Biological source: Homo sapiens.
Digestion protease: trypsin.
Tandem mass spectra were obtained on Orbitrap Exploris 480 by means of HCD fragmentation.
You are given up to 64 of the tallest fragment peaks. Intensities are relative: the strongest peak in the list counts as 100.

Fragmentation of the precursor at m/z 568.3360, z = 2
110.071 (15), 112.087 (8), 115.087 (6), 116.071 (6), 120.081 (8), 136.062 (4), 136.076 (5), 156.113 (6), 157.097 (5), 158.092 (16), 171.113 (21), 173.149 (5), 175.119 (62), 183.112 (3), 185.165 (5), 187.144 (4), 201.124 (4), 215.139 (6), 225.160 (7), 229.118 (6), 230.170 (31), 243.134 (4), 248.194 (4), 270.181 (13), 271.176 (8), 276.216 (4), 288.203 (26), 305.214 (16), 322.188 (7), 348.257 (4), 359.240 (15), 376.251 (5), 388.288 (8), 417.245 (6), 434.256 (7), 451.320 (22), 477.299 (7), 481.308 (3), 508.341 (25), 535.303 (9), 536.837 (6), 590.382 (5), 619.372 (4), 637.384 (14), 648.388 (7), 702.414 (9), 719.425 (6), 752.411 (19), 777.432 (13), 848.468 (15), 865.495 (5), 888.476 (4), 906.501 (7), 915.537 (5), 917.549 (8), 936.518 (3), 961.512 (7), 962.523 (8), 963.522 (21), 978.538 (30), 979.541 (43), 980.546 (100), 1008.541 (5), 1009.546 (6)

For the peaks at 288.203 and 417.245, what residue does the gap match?
Subtraction gives 129.042, which matches the residue mass of glutamate (E) (129.043).

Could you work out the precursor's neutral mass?
Taking the proton mass 1.00728 off the m/z and then multiplying by 2 gives 1134.657 Da.

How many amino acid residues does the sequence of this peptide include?
It contains 7 residues.

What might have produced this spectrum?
{"(+304.21)-ATIEELR": 0.90}

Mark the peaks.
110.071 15 unassigned
112.087 8 imm. R-NH3
115.087 6 unassigned
116.071 6 unassigned
120.081 8 unassigned
136.062 4 unassigned
136.076 5 unassigned
156.113 6 unassigned
157.097 5 unassigned
158.092 16 y1-NH3
171.113 21 unassigned
173.149 5 unassigned
175.119 62 y1
183.112 3 unassigned
185.165 5 unassigned
187.144 4 unassigned
201.124 4 unassigned
215.139 6 unassigned
225.160 7 unassigned
229.118 6 unassigned
230.170 31 unassigned
243.134 4 unassigned
248.194 4 unassigned
270.181 13 unassigned
271.176 8 y2-NH3
276.216 4 unassigned
288.203 26 y2
305.214 16 whole tag
322.188 7 unassigned
348.257 4 a1
359.240 15 unassigned
376.251 5 b1
388.288 8 unassigned
417.245 6 y3
434.256 7 unassigned
451.320 22 unassigned
477.299 7 b2
481.308 3 unassigned
508.341 25 unassigned
535.303 9 unassigned
536.837 6 unassigned
590.382 5 b3
619.372 4 unassigned
637.384 14 unassigned
648.388 7 unassigned
702.414 9 unassigned
719.425 6 b4
752.411 19 unassigned
777.432 13 unassigned
848.468 15 b5
865.495 5 unassigned
888.476 4 unassigned
906.501 7 unassigned
915.537 5 unassigned
917.549 8 unassigned
936.518 3 unassigned
961.512 7 unassigned
962.523 8 unassigned
963.522 21 unassigned
978.538 30 unassigned
979.541 43 unassigned
980.546 100 unassigned
1008.541 5 unassigned
1009.546 6 unassigned